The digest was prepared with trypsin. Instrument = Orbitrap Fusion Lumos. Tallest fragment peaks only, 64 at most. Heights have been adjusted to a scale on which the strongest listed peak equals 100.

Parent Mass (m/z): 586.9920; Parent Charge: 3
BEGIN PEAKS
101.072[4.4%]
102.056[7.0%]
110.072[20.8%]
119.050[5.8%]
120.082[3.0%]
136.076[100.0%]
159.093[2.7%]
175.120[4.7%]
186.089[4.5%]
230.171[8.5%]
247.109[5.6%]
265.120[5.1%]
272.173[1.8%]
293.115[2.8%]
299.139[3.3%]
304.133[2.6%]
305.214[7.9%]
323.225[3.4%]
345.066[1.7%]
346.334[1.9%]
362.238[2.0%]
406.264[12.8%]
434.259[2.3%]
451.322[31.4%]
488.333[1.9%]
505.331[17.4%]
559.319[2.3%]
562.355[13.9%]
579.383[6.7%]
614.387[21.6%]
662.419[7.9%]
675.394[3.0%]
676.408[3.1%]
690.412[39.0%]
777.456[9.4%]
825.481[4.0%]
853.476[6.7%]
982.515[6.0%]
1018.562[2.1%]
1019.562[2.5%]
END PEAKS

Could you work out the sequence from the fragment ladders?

With m/z 586.9920 and charge 3+, the precursor has a neutral mass of 1757.954 Da.

The y ladder begins at 19.018 (water plus a proton) and is read from the C-terminus:
y1 451.322: +432.304 = K(+304.21)
y2 614.387: +163.065 = Y
y3 777.456: +163.069 = Y
Subtracting the last y ion from MH+: 981.51 = unidentified residues

Beginning at a proton (1.007), read the b ions from the N-terminus:
b1 406.264: +405.257 = T with the terminal +304.21
b2 505.331: +99.067 = V
b3 562.355: +57.024 = G
b4 690.412: +128.057 = Q
b5 853.476: +163.064 = Y
b6 982.515: +129.039 = E
From: last b ion; to: whole peptide (MH+ - H2O); difference: 758.44 = unidentified residues

The match is the peptide [+304.2071]-TVGQYEYYK[+304.2071]. Its calculated mass is 1757.949 Da.

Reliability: 0.99
Fragment matches: imm Y = 136.076, b4 = 690.412, y1 = 451.322, y2 = 614.387, b2 = 505.331, b3 = 562.355, b1 = 406.264, y3 = 777.456, a4 = 662.419, cleaved tag = 305.214, imm E = 102.056, b5 = 853.476, b6 = 982.515, internal-YE-CO = 265.120, internal-GQ = 186.089, imm Q = 101.072, a5 = 825.481, internal-YE = 293.115